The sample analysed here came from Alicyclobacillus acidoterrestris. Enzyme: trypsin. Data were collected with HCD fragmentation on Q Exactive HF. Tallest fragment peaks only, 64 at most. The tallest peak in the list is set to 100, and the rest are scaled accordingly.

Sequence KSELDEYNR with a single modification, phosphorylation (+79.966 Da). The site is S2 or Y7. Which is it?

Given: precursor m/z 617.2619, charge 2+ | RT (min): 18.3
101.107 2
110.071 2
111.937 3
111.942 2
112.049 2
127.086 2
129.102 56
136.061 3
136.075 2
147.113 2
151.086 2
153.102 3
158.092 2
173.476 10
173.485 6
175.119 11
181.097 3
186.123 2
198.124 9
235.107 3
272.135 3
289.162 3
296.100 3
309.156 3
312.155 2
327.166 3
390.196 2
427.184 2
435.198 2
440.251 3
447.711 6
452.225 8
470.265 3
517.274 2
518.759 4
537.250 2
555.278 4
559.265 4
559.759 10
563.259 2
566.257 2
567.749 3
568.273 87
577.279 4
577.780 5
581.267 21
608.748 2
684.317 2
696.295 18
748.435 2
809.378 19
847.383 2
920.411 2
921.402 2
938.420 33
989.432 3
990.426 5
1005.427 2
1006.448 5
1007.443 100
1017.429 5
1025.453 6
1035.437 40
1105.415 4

The site turns out to be S2: KS(+79.97)ELDEYNR. It is S2, and not Y7, that fits y4 at 581.267, y6 at 809.378 and y7 at 938.420.

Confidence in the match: 99%
Assigned peaks:
  101.107 a1
  136.075 imm(Y)
  158.092 y1-NH3
  175.119 y1
  198.124 b2-H3PO4
  272.135 y2-NH3
  289.162 y2
  296.100 b2
  327.166 b3-H3PO4
  435.198 y3-NH3
  440.251 b4-H3PO4
  452.225 y3
  555.278 b5-H3PO4
  563.259 y4-H2O
  568.273 precursor-H3PO4^2
  581.267 y4
  608.748 precursor-NH3^2
  684.317 b6-H3PO4
  696.295 y5
  809.378 y6
  847.383 b7-H3PO4
  920.411 y7-H2O
  921.402 y7-NH3
  938.420 y7
  1007.443 y8-H3PO4
  1105.415 y8